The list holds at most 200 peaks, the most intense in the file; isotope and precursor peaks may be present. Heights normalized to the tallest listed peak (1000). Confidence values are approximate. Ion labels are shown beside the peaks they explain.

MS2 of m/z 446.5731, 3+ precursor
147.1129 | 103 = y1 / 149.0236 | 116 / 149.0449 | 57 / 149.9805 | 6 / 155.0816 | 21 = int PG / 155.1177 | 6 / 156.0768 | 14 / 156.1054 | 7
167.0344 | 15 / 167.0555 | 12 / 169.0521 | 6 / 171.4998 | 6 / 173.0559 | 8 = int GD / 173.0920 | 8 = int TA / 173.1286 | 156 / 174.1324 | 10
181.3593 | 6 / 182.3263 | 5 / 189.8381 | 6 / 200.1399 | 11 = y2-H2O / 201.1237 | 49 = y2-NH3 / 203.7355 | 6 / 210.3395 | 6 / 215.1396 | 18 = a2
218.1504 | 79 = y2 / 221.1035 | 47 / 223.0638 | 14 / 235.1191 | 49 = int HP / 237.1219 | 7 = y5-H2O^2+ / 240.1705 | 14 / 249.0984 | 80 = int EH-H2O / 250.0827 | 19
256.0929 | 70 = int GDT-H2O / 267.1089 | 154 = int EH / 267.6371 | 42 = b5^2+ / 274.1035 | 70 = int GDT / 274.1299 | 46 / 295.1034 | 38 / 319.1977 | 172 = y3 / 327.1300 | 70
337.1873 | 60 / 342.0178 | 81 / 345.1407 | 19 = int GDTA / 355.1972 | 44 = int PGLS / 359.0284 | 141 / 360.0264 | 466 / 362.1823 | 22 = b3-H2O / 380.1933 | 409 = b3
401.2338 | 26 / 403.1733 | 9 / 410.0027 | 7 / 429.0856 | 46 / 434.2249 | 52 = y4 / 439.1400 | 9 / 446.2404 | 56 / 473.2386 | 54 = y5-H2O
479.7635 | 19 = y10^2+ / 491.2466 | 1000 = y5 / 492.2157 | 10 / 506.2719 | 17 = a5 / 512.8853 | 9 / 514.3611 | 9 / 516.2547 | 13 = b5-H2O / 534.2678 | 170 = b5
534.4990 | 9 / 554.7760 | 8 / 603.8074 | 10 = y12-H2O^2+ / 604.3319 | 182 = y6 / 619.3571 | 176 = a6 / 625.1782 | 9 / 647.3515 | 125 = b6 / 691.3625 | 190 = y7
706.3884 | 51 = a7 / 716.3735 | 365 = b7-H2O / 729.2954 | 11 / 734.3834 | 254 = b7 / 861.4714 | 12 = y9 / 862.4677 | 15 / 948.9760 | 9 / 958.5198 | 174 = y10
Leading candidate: IEHPGLSIGDTAK, probability 0.99
PTMs: none
Elemental formula: C58H96N16O20
Monoisotopic mass: 1336.6987 Da
Intensity explained: 72%
Bonds covered: 10 of 12
Organism: Mus musculus
Order not fixed by the main ion series: I1-H3

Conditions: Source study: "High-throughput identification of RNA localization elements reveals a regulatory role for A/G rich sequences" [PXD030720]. Species of origin: Mus musculus. The sample: material: RNA pull-down eluate from differentiated neuronal cell lysate; extract: desthiobiotinylated RNA affinity purification. The protease used was trypsin. Spectra were acquired on Q Exactive HF. The software merged each recognised isotope cluster into one peak at charge 1.